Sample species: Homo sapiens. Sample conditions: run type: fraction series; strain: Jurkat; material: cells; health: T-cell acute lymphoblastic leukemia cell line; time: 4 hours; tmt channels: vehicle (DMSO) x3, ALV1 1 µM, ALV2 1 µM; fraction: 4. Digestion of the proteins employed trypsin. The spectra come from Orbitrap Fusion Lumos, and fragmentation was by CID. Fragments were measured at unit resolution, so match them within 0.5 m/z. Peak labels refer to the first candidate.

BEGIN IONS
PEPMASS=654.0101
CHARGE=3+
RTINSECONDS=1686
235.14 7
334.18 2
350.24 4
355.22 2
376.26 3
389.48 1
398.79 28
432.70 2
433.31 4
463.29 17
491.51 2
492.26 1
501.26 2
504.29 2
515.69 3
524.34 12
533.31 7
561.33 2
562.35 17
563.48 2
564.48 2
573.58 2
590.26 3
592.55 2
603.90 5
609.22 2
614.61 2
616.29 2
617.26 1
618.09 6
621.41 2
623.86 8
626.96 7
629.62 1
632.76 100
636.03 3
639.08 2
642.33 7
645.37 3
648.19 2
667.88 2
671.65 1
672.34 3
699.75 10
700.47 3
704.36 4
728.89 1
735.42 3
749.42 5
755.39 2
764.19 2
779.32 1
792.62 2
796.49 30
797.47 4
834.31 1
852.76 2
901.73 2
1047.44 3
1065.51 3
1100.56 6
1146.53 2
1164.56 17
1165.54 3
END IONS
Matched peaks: y(1)+ (376.26), y(2)+ (463.29), y(3)+ (562.35), y(4)++ (350.24), y(5)+ (796.49), y(5)++ (398.79), y(11)++ (735.42), y(12)++ (792.62), b(3)+ (590.26), b(4)+ (704.36), b(7)+ (1065.51), b(7)++ (533.31), b(8)+ (1164.56), b(10)++ (699.75), b(11)++ (749.42), b(7)-H2O+ (1047.44), b(7)-H2O++ (524.34), y(3)+ 13C (563.48), y(5)+ 13C (797.47), b(8)+ 13C (1165.54)
ID: [TMT6plex]-M[Oxidation]NVNC[Carbamidomethyl]NSVPHVSK[TMT6plex], confident, 99%
Elemental formula: C76[13C]8H140N22[15N]2O25S2; Calculated mass: 1959.0072 Da; Intensity explained: 45%; Bond coverage: 10 of 12; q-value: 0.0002; Protein: Outer kinetochore KNL1 complex subunit KNL1 (KNL1, Q8NG31); Position in protein: 558-570; Order not shown by the fragments: C5-S7